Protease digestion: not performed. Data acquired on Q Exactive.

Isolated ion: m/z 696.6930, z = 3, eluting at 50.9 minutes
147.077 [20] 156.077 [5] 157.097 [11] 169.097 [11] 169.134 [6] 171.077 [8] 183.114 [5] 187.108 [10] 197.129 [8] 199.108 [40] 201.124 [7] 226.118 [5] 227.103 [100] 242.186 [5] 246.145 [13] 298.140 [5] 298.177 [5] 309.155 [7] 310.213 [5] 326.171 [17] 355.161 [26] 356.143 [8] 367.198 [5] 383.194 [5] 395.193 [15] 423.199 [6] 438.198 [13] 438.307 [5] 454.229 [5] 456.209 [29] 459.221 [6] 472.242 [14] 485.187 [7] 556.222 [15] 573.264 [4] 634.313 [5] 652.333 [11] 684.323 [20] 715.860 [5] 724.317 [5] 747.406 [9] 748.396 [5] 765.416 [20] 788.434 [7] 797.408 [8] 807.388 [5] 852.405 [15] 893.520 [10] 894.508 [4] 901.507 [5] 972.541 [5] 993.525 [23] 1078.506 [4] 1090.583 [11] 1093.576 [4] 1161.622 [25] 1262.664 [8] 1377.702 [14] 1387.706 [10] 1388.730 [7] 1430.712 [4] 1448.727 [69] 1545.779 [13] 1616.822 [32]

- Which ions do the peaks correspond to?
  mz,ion
147.077,y2
157.097,int(VG)
169.097,int(AP)
169.134,int(PV-CO)
197.129,int(PV)
199.108,a2
227.103,b2
242.186,int(LK)
246.145,y3
298.140,int(EAP)
298.177,int(TPV)
310.213,int(PVL)
326.171,int(PEV)
355.161,b3
356.143,int(PEE)
383.194,int(PEVG)
395.193,int(PAPE)
438.198,b4-H2O
438.307,int(PVLK)
454.229,y5-H2O
456.209,b4
472.242,y5
485.187,int(PEEE)
556.222,int(PEEEA)
634.313,b6-H2O
652.333,b6
715.860,b13-H2O 2+
747.406,b7-H2O
748.396,b7-NH3
765.416,b7
893.520,b8
972.541,b9-H2O
1377.702,b12
1430.712,b13-H2O
1448.727,b13
1545.779,b14
1616.822,b15

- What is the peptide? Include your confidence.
  PEQTPVLKPEEEAPAPEVGA 0.90